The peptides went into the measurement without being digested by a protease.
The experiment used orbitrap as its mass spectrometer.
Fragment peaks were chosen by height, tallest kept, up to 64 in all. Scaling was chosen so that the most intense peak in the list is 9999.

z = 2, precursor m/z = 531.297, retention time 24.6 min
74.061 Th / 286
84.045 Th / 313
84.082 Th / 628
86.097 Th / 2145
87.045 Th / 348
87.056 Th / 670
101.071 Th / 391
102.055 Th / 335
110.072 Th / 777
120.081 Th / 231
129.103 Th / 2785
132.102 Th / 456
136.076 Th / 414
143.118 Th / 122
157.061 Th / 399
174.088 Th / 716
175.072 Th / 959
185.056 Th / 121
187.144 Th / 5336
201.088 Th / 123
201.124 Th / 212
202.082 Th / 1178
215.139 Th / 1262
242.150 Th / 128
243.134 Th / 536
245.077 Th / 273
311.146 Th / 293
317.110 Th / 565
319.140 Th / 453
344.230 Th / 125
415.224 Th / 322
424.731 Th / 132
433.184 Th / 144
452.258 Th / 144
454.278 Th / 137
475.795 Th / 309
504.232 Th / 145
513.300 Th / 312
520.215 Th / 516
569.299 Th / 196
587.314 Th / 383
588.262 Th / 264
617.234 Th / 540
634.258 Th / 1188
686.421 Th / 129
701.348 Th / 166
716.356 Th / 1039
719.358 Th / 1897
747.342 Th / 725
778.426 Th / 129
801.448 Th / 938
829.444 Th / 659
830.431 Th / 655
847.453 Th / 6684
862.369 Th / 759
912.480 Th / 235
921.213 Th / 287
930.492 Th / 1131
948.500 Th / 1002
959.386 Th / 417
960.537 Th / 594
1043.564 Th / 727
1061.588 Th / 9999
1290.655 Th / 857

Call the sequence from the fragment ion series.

The precursor sits at m/z 531.297 with charge 2+, so the neutral mass is 1060.579 Da.

y series (read from the C-terminus; start 19.018, water plus a proton):
y1 132.102: +113.084 = L/I
y(n) 504.232: +372.130 = a gap that this step does not resolve
y(n) 719.358: +215.126 = a gap (could be K + S, in either order)
y(n) 847.453: +128.095 = K
y(n) 960.537: +113.084 = L/I
Intact peptide (MH+) less the final y ion: 101.05 = T

For the b series, read from the N-terminus and start from a proton (1.007):
b2 215.139: +214.132 = a gap (could be L/I + T, in either order)
b(n) 686.421: +471.282 = a gap that this step does not resolve
b(n) 801.448: +115.027 = D
b(n) 930.492: +129.044 = E
Last b -> MH+ - H2O (whole peptide): 113.08 = L/I

Between the cleavages of b 686.421 and y 504.232, by the precursor mass: 128.06 = Q

Result: TLK[215.126]QDEL, incomplete where a mass is shown. Read L as L or I.

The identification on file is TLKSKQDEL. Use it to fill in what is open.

Gap 215.126 -> SK (215.127)
Its calculated mass is 1060.576 Da, and the precursor gives 1060.579.

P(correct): 99%
Peaks accounted for: 74.06 a1; 84.05 immonium E-H2O; 84.08 immonium K-NH3; 86.10 immonium L/I; 101.07 immonium Q; 102.06 immonium E; 132.10 y1; 187.14 a2; 215.14 b2; 243.13 y2-H2O; 245.08 internal DE; 344.23 internal KSK; 415.22 y7-H2O++; 504.23 y4; 686.42 b6; 701.35 y6-H2O; 719.36 y6; 801.45 b7; 829.44 y7-H2O; 830.43 y7-NH3; 847.45 y7; 912.48 b8-H2O; 930.49 b8; 960.54 y8; 1061.59 parent
Likely co-fragmented peptide: NSDINSNHY [z=2] - 202.08 b2; 317.11 b3; 319.14 y2; 433.18 y3; 520.22 y4; 634.26 y5; 747.34 y6; 862.37 y7